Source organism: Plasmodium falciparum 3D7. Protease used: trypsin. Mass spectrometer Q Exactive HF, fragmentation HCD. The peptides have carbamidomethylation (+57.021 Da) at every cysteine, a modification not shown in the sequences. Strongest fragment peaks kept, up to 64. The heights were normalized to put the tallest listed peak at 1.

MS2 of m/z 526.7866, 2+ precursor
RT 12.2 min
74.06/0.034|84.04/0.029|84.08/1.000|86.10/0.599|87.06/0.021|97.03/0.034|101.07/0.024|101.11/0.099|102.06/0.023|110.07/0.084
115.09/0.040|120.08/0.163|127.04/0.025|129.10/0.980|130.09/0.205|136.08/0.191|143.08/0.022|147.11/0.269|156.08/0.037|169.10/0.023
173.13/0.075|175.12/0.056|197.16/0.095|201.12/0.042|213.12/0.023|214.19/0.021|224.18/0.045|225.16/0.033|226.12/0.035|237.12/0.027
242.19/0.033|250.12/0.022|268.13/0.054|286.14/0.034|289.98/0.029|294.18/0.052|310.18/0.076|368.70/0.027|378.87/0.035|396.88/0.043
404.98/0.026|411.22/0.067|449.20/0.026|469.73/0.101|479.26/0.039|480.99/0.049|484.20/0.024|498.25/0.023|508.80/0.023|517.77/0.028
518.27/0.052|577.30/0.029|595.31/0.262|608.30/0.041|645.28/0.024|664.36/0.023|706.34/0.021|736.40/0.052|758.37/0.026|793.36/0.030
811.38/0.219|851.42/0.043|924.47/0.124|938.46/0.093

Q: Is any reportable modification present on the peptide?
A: No, nothing to report.

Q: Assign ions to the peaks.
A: immonium T = 74.06, immonium E-18 = 84.04, immonium K-17 = 84.08, immonium L/I = 86.10, a1 = 101.11, immonium E = 102.06, y1-18 = 129.10, y1-17 = 130.09, immonium Y = 136.08, y1 = 147.11, a2 = 214.19, b2-18 = 224.18, b2-17 = 225.16, b2 = 242.19, PST-18 internal = 268.13, PST internal = 286.14, y2 = 310.18, y3 = 411.22, PSTY internal = 449.20, y4 = 498.25, parent-17^2 = 518.27, y5-18 = 577.30, y5 = 595.31, y6-18 = 706.34, y7 = 811.38, y8 = 924.47

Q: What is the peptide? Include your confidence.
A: KLSEPSTYK
Confidence in the match: confident, 99%

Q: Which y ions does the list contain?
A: y1, y2, y3, y4, y5, y7 and y8.

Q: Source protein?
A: Endoplasmin, putative (PF3D7_1222300, Q8I0V4), residues 496 to 504.

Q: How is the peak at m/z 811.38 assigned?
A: You are looking at y7 at m/z 811.38, which corresponds to the last 7 residues (SEPSTYK), charge 1+.